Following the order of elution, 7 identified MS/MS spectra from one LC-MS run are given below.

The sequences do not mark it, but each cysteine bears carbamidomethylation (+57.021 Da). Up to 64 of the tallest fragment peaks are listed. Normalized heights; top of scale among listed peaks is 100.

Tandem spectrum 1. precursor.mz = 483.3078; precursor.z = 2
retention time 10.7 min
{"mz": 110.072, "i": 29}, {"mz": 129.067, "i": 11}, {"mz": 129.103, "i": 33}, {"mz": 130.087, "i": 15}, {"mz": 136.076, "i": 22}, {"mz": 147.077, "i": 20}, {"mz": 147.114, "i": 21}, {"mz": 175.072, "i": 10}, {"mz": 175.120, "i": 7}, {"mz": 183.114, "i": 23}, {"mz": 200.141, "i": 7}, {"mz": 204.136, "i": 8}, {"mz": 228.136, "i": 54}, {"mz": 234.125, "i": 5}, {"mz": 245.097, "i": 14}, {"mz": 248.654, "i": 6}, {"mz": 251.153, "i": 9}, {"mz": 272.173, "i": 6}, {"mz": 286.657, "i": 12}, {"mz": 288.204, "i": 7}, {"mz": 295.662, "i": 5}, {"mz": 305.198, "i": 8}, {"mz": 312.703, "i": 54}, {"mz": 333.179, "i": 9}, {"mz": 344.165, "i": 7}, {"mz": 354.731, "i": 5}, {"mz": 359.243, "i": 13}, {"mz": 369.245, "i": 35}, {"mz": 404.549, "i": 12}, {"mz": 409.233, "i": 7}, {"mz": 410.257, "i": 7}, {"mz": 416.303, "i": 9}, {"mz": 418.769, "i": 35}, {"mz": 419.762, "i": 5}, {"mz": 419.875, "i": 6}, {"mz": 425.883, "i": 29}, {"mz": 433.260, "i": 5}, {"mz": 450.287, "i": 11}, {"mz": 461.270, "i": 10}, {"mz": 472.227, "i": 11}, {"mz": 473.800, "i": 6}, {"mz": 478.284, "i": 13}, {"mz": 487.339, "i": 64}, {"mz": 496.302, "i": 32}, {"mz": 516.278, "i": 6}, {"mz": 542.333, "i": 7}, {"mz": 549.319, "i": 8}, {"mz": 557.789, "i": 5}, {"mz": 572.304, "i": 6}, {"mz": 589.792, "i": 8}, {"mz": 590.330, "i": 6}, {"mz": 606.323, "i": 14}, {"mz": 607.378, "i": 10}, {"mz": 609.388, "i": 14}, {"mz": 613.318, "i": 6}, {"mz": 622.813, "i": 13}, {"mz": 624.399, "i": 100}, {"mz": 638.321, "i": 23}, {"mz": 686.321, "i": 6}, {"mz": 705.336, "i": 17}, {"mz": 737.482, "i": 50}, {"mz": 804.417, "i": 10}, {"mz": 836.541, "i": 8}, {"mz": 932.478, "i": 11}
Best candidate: GAVLHALRK picked at isotope +1 [99%]
PTMs: none
Ions assigned: 110.072 is immonium H, 129.067 is b2, 129.103 is y1-H2O, 130.087 is y1-NH3, 147.114 is y1, 200.141 is a3, 228.136 is b3, 251.153 is int LH, 312.703 is y5++, 369.245 is y6++, 416.303 is y3, 450.287 is a5, 473.800 is precursor-H2O++, 478.284 is b5, 487.339 is y4, 549.319 is b6, 607.378 is y5-NH3, 624.399 is y5, 737.482 is y6

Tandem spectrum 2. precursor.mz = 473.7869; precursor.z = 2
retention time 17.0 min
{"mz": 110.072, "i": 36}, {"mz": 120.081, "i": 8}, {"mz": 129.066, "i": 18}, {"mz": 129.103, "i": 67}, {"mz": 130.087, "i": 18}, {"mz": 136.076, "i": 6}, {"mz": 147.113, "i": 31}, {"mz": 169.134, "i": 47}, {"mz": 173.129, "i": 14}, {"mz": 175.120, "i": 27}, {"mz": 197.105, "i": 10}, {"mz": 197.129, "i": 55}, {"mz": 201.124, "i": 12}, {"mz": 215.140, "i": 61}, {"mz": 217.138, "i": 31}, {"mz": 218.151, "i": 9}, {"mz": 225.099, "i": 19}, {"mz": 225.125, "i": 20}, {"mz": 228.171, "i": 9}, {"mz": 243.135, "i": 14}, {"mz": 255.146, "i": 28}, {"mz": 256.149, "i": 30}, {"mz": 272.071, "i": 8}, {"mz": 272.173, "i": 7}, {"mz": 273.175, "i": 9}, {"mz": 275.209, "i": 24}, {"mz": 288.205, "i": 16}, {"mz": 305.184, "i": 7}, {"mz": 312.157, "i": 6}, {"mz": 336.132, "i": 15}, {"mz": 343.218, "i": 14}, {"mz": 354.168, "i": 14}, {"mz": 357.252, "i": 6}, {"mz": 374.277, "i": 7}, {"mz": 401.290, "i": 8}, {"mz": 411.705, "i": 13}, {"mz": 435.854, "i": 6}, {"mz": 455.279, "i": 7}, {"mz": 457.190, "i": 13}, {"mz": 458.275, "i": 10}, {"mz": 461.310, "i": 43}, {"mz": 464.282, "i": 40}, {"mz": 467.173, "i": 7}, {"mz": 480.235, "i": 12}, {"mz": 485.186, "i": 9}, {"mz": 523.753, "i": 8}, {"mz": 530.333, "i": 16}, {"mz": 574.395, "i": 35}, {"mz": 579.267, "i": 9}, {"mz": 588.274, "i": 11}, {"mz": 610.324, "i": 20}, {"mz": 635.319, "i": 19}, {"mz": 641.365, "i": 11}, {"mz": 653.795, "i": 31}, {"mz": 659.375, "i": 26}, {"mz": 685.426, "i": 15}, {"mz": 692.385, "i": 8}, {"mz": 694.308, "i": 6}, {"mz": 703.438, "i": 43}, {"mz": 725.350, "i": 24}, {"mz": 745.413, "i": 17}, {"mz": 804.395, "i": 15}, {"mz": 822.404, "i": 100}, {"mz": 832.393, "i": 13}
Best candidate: ELELSVKK picked at isotope +1 [99%]
PTMs: none
Ions assigned: 129.103 is y1-H2O, 130.087 is y1-NH3, 147.113 is y1, 215.140 is a2, 225.125 is b2-H2O, 243.135 is b2, 275.209 is y2, 343.218 is y6-H2O++, 354.168 is b3-H2O, 357.252 is y3-NH3, 374.277 is y3, 461.310 is y4, 464.282 is precursor-H2O++, 574.395 is y5, 685.426 is y6-H2O, 703.438 is y6

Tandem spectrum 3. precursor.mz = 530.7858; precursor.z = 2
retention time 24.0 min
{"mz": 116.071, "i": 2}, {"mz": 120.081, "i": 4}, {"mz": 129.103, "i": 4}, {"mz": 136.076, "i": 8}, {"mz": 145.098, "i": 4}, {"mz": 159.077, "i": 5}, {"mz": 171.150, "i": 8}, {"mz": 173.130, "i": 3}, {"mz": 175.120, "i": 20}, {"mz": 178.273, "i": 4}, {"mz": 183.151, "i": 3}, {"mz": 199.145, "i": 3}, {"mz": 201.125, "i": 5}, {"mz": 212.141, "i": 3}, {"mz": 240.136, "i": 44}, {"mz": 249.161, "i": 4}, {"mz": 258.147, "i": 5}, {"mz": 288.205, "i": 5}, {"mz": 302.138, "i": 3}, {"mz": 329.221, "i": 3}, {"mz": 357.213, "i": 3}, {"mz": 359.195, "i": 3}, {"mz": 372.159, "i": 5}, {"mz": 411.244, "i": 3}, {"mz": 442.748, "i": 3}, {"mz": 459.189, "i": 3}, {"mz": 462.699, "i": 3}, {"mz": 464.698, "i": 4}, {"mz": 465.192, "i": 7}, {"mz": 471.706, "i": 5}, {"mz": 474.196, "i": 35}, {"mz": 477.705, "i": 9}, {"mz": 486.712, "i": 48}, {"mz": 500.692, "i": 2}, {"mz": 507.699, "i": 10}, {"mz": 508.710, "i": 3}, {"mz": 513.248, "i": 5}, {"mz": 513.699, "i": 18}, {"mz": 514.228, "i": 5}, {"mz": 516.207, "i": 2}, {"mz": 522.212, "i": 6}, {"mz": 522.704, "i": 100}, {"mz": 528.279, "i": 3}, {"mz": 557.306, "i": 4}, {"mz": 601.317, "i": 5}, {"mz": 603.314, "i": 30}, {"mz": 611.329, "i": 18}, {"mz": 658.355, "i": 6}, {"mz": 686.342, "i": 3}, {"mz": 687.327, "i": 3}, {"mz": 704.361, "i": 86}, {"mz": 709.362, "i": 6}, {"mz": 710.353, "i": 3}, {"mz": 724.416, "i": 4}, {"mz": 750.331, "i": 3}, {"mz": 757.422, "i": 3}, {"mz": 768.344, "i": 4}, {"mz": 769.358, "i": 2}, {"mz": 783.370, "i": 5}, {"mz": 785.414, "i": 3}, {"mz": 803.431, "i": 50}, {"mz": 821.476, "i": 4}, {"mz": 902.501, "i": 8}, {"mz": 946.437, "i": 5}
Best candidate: GTVVTGT[Formyl]LER [85%]
PTMs: formylation on T7
Ions assigned: 159.077 is b2, 175.120 is y1, 240.136 is b3-H2O, 258.147 is b3, 329.221 is a4, 357.213 is b4, 442.748 is y8-H2O++, 528.279 is y4-H2O, 603.314 is y5, 704.361 is y6, 785.414 is y7-H2O, 803.431 is y7, 902.501 is y8

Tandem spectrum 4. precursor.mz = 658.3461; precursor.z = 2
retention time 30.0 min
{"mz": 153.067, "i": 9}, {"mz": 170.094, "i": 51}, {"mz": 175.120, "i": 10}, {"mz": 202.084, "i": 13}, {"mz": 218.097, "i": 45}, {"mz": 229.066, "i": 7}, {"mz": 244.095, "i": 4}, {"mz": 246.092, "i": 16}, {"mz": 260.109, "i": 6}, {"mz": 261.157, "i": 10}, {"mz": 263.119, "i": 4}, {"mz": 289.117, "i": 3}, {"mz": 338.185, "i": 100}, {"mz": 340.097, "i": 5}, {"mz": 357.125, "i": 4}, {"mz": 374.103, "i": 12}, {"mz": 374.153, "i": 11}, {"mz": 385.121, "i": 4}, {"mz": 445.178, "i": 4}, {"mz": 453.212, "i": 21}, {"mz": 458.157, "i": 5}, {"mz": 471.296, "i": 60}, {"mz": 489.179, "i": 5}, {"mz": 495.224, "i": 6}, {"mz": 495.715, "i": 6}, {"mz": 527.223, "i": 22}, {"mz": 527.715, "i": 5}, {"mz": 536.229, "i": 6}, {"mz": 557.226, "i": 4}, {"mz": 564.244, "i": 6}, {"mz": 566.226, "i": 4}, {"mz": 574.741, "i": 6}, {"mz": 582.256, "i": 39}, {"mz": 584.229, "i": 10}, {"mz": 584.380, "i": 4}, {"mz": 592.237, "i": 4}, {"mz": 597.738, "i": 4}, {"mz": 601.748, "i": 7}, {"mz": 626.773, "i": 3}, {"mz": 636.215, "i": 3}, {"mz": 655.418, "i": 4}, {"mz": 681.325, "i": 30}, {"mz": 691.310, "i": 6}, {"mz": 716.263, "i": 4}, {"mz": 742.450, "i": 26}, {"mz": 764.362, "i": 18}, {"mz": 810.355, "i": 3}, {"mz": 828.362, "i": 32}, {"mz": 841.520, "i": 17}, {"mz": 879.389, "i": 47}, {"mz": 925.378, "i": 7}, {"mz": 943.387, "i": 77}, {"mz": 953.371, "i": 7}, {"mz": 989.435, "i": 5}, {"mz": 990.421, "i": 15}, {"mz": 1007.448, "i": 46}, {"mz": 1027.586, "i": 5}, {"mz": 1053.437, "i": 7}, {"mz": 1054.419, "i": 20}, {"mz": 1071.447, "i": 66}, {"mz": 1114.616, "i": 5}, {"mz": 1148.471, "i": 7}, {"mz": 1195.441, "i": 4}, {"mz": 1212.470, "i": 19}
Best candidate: SNSN[Deamidated]AVSAIPINK [95%]
PTMs: deamidation on N4
Ions assigned: 202.084 is b2, 261.157 is y2, 289.117 is b3, 458.157 is b5-NH3, 471.296 is y4, 557.226 is b6-NH3, 584.380 is y5, 655.418 is y6, 742.450 is y7, 841.520 is y8, 1027.586 is y10, 1114.616 is y11

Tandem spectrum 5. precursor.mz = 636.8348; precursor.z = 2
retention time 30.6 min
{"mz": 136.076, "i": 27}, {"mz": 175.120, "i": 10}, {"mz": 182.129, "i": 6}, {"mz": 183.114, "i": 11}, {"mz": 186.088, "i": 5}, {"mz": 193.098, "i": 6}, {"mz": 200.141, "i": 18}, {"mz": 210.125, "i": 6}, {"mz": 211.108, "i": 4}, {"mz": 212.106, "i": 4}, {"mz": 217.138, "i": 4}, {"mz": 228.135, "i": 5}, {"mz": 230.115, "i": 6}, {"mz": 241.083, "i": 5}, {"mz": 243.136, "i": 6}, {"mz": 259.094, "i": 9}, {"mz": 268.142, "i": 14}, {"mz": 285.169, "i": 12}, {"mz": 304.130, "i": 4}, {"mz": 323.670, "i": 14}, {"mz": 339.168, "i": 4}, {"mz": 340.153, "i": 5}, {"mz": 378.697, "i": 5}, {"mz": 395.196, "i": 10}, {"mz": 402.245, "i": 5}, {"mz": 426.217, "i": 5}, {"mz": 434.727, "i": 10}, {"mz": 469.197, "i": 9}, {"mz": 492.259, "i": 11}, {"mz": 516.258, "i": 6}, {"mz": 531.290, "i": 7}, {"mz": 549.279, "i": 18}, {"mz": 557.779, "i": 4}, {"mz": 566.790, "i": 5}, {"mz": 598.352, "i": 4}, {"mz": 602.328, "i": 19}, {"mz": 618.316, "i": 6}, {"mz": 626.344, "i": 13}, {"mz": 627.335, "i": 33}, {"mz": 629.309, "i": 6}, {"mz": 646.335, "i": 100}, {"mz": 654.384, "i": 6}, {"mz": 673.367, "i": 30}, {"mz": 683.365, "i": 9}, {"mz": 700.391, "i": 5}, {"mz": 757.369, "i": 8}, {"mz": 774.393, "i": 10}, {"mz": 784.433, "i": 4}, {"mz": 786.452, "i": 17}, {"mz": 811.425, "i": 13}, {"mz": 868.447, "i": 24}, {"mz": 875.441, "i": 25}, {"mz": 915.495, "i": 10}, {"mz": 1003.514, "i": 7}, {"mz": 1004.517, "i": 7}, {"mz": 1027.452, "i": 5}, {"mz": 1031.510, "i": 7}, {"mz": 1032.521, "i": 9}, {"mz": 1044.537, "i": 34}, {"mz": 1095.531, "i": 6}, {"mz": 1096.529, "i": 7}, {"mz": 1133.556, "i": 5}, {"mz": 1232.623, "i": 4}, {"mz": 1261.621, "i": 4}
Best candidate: QVEELAAEVQR picked at isotope +1 [99%]
PTMs: none
Ions assigned: 175.120 is y1, 200.141 is a2, 210.125 is b2-H2O, 211.108 is b2-NH3, 228.135 is b2, 285.169 is y2-H2O, 339.168 is b3-H2O, 340.153 is b3-NH3, 402.245 is y3, 469.197 is b4-NH3, 531.290 is y4, 602.328 is y5, 627.335 is precursor-H2O++, 673.367 is y6, 786.452 is y7, 915.495 is y8, 1044.537 is y9

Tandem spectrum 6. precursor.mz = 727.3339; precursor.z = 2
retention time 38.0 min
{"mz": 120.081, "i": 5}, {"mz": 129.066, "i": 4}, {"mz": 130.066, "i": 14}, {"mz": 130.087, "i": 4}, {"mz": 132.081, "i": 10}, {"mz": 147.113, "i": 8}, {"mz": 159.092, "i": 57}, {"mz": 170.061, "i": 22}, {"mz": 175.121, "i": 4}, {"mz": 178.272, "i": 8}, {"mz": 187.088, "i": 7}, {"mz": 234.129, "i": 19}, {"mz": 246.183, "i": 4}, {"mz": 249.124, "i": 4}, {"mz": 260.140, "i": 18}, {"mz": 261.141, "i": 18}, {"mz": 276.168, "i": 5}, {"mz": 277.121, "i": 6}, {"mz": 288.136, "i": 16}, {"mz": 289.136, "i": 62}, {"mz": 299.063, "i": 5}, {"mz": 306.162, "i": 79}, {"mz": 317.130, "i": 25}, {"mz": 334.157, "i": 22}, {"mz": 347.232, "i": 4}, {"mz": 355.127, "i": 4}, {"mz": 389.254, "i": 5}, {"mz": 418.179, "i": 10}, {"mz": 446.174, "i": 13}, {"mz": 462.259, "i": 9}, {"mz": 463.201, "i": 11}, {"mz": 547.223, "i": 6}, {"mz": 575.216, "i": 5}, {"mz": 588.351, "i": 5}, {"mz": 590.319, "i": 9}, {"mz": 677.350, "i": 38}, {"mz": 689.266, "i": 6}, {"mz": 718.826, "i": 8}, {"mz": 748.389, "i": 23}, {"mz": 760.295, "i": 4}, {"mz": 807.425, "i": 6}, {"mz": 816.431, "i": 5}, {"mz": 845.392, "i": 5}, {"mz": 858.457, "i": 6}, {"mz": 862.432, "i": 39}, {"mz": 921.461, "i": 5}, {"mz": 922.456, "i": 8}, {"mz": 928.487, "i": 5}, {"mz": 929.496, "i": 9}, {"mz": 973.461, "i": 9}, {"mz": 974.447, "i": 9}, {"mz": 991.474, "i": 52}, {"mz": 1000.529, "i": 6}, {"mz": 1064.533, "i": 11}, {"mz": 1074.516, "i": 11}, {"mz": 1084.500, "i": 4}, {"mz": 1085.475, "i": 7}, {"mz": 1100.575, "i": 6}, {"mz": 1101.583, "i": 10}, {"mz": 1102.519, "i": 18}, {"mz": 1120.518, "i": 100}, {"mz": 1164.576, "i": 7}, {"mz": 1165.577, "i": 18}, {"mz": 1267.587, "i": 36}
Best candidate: WFEENASQS[Formyl]TVK [85%]
PTMs: formylation on S9
Ions assigned: 120.081 is immonium F, 130.087 is y1-NH3, 147.113 is y1, 159.092 is immonium W, 246.183 is y2, 249.124 is int FE-CO, 277.121 is int FE, 306.162 is a2, 334.157 is b2, 347.232 is y3, 462.259 is y4, 463.201 is b3, 590.319 is y5, 677.350 is y6, 689.266 is b5-NH3, 718.826 is precursor-NH3++, 748.389 is y7, 760.295 is b6-NH3, 862.432 is y8, 973.461 is y9-H2O, 974.447 is y9-NH3, 991.474 is y9, 1120.518 is y10, 1267.587 is y11

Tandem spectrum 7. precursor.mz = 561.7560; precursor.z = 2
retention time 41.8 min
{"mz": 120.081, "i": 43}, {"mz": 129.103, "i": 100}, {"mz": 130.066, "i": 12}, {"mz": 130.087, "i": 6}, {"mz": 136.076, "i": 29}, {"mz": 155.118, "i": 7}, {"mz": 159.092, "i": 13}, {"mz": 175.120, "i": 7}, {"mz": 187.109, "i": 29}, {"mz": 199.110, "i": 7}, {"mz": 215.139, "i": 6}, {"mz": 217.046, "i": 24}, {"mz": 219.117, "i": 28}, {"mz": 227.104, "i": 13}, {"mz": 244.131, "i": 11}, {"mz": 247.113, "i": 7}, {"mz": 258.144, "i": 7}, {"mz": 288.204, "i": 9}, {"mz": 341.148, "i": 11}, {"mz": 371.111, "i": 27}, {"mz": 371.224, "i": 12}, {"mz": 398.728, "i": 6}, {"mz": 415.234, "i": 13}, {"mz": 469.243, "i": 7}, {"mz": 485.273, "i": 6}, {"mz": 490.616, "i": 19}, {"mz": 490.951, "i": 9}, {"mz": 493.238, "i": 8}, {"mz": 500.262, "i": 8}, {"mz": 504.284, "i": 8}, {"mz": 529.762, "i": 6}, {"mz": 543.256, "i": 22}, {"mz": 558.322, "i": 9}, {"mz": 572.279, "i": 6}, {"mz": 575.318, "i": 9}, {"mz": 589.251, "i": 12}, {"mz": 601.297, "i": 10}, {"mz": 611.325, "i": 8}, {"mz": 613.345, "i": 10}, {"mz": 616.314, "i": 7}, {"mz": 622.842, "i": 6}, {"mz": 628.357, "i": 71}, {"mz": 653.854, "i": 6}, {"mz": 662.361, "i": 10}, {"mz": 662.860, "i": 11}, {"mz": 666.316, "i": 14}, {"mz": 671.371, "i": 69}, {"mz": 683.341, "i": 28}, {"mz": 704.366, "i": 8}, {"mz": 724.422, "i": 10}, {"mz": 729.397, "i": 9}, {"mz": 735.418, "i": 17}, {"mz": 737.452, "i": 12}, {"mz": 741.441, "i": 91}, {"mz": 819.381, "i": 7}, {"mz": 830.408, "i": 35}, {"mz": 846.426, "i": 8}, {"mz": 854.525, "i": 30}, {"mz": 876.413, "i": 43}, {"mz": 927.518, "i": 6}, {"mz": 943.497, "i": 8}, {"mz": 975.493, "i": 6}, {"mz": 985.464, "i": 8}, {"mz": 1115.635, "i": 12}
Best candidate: M[Oxidation]VGDEASELR [90%]
PTMs: oxidation on M1
Ions assigned: 175.120 is y1, 219.117 is a2, 247.113 is b2, 288.204 is y2, 504.284 is y4, 529.762 is precursor-CH4SO++, 575.318 is y5, 704.366 is y6, 819.381 is y7, 876.413 is y8, 975.493 is y9

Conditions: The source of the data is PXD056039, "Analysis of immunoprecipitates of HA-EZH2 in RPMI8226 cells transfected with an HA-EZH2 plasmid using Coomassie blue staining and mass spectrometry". Sample: Homo sapiens. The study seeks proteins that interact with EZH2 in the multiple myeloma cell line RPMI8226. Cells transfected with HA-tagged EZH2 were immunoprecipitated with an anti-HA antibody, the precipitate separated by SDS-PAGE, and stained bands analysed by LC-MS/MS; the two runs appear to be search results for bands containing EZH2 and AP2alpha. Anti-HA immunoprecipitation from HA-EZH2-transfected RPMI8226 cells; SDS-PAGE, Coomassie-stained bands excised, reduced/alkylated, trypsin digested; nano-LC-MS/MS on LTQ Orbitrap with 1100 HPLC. The sample: strain: RPMI8226; material: myeloma cell line immunoprecipitate; genotype: transfected with HA-EZH2 plasmid; treatment: anti-HA immunoprecipitation (bait HA-EZH2); extract: anti-HA immunoprecipitate, SDS-PAGE gel band, trypsin digest. Digestion of the proteins employed trypsin. The instrument in this experiment was LTQ Orbitrap; ions were fragmented by HCD.